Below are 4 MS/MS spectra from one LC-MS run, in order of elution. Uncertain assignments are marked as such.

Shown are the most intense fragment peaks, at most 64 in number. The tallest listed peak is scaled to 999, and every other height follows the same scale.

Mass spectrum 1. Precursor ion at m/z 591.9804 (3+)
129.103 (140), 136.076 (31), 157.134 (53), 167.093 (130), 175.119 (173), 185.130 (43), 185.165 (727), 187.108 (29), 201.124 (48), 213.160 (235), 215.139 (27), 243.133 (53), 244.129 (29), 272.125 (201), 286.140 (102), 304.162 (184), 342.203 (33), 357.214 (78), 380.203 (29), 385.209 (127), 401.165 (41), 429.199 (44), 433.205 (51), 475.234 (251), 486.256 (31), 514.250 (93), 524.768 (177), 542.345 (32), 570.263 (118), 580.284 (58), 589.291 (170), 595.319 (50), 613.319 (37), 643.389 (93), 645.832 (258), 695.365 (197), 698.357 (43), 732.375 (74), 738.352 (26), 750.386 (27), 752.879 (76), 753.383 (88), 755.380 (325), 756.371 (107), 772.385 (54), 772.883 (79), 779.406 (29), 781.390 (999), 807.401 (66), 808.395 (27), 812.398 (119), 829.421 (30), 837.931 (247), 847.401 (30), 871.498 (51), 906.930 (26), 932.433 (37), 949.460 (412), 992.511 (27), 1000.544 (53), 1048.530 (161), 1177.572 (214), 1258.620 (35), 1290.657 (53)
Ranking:
1) VLGDVIEVH(cam)GKHEER - 75%
Annotated peaks: y1 = 175.119 | y2 = 304.162 | y3 = 433.205 | y4 = 570.263 | y5 = 698.357 | y6 = 755.380 | y7 = 949.460 | y7(2+) = 475.234 | y8 = 1048.530 | y8(2+) = 524.768 | y9 = 1177.572 | y9(2+) = 589.291 | y10 = 1290.657 | y10(2+) = 645.832 | y11(2+) = 695.365 | y12(2+) = 752.879 | y13(2+) = 781.390 | y14(2+) = 837.931 | b2 = 213.160 | b4 = 385.209 | y6-NH3 = 738.352 | y7-NH3 = 932.433 | y9-H2O(2+) = 580.284 | y13-H2O(2+) = 772.385 | y13-NH3(2+) = 772.883 | y14-NH3(2+) = 829.421 | a2 = 185.165 | a4 = 357.214 | IE-CO internal = 215.139 | IE internal = 243.133 | GDV internal = 272.125 | LGD internal = 286.140 | VIE internal = 342.203 | H(cam)GK internal = 380.203 | y12(2+) M+1 = 753.383

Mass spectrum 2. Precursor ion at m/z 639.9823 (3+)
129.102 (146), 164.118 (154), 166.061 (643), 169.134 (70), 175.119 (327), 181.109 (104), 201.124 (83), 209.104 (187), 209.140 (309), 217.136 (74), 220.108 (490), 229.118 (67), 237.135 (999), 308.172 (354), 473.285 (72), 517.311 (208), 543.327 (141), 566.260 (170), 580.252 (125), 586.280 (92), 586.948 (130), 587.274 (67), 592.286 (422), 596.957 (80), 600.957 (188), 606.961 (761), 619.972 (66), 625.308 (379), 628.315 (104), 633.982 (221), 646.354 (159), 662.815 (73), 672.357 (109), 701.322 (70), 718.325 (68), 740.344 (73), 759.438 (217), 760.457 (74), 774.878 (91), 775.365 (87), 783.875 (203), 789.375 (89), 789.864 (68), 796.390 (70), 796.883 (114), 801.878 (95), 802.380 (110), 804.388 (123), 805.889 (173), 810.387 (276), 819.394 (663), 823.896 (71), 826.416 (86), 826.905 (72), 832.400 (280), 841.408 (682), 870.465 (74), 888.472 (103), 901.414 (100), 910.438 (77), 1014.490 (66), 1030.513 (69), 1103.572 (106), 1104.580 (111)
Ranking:
1) VHALEQVSQELETQLR and a calcium ion in place of two protons (+37.947 Da), position not fixed by the fragments - 90%
Annotated peaks: y1 = 175.119 | y4 = 517.311 | y5 = 646.354 | y6 = 759.438 | y7 = 888.472 | y9 = 1103.572 | y13(2+) = 805.889 | y14(2+) = 841.408 | y15(3+) = 606.961 | b2 = 237.135 | b3 = 308.172 | b10(2+) = 580.252 | b12(2+) = 701.322 | y7-H2O = 870.465 | y12-H2O(2+) = 740.344 | y13-H2O(2+) = 796.883 | y14-H2O(2+) = 832.400 | a2 = 209.140 | precursor-H2O(3+) = 633.982 | y9 M+1 = 1104.580

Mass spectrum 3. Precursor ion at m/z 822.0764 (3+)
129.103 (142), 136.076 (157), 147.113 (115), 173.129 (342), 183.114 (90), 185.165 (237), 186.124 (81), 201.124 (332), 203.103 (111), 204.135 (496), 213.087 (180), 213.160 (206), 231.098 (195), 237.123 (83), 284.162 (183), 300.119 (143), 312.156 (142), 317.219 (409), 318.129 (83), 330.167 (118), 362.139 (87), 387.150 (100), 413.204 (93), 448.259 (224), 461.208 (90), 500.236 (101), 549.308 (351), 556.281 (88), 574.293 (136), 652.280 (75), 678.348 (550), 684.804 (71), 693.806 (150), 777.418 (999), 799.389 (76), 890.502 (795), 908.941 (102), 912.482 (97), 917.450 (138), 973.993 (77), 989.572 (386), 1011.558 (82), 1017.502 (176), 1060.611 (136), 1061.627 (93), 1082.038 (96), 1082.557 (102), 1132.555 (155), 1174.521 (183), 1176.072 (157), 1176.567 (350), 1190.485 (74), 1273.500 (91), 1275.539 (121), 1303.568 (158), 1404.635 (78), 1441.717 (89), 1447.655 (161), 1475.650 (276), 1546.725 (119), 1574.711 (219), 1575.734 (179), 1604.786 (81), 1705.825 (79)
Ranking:
1) ISTESIQTYEETAVIVETMIGK + a sodium ion in place of a proton (+21.982 Da) (site open) - 90%
Annotated peaks: y1 = 147.113 | y2 = 204.135 | y3 = 317.219 | y4 = 448.259 | y5 = 549.308 | y6 = 678.348 | y7 = 777.418 | y8 = 890.502 | y9 = 989.572 | y10 = 1060.611 | y13 = 1441.717 | y14 = 1604.786 | y15 = 1705.825 | y16(2+) = 917.450 | y17(2+) = 973.993 | y18(2+) = 1017.502 | y19(2+) = 1082.038 | y20(2+) = 1132.555 | y21(2+) = 1176.072 | b2 = 201.124 | b11 = 1303.568 | b13 = 1475.650 | b14 = 1574.711 | y1-H2O = 129.103 | y2-H2O = 186.124 | y16-NH3(2+) = 908.941 | b2-H2O = 183.114 | b3-H2O = 284.162 | b4-H2O = 413.204 | b5-H2O = 500.236 | a2 = 173.129 | a13 = 1447.655 | a14 = 1546.725 | VI-CO internal = 185.165 | TE-CO internal = 203.103 | TE-H2O internal = 213.087 | VI internal = 213.160 | TE internal = 231.098 | STE-H2O internal = 300.119 | ESI-H2O internal = 312.156 | STE internal = 318.129 | ESI internal = 330.167 | ETM internal = 362.139 | VETM internal = 461.208 | Y immonium = 136.076 | y21(2+) M+1 = 1176.567

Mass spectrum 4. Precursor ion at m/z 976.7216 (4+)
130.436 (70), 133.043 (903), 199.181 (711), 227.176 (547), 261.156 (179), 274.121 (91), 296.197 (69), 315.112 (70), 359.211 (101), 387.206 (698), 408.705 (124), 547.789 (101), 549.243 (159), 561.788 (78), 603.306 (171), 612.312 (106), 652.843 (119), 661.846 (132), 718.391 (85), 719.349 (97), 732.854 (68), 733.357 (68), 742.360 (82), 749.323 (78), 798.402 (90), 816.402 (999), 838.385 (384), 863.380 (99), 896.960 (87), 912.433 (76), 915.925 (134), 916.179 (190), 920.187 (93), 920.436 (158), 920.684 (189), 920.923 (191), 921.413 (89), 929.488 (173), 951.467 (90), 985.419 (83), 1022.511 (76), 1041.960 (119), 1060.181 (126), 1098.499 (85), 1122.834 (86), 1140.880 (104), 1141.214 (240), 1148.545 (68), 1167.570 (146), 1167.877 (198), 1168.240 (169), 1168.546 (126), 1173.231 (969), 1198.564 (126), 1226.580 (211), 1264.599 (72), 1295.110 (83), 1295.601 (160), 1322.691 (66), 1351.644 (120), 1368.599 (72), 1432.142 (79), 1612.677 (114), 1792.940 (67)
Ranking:
1) ILC(cam)PGGEGFRPNPITVILEDIDEC(cam)QELPGLC(cam)QGGK + a sodium ion in place of a proton (+21.982 Da) (site open) - 40%
Annotated peaks: y3 = 261.156 | y5 = 549.243 | y7 = 719.349 | y8 = 816.402 | y8(2+) = 408.705 | y9 = 929.488 | y12 = 1368.599 | y13(2+) = 749.323 | y14 = 1612.677 | y15(2+) = 863.380 | y17(2+) = 985.419 | y18(2+) = 1041.960 | y19(2+) = 1098.499 | y21(2+) = 1198.564 | y31(3+) = 1140.880 | y32(3+) = 1173.231 | y33(3+) = 1226.580 | y33(4+) = 920.187 | b2 = 227.176 | b3 = 387.206 | y23-NH3(2+) = 1295.110 | y24-H2O(2+) = 1351.644 | b11-NH3 = 1167.570 | a2 = 199.181 | a3 = 359.211 | LC(cam) internal = 274.121 | C(cam)PG internal = 315.112 | C(cam) immonium = 133.043 | y33(4+) M+1 = 920.436 | y33(4+) M+2 = 920.684 | y31(3+) M+1 = 1141.214 | y23-NH3(2+) M+1 = 1295.601

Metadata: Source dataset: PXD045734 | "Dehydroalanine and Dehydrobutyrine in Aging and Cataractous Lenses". The sample under study is from Homo sapiens. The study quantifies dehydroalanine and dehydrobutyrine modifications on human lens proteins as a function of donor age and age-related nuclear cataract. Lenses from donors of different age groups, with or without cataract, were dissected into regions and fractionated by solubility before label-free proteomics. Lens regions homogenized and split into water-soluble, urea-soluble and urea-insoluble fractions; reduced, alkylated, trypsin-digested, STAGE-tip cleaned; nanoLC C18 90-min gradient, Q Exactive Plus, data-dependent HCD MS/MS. Conditions of this sample: material: lens fiber cells; extract: urea-insoluble fraction. The proteins underwent trypsin digestion. Precursor fragmentation: HCD.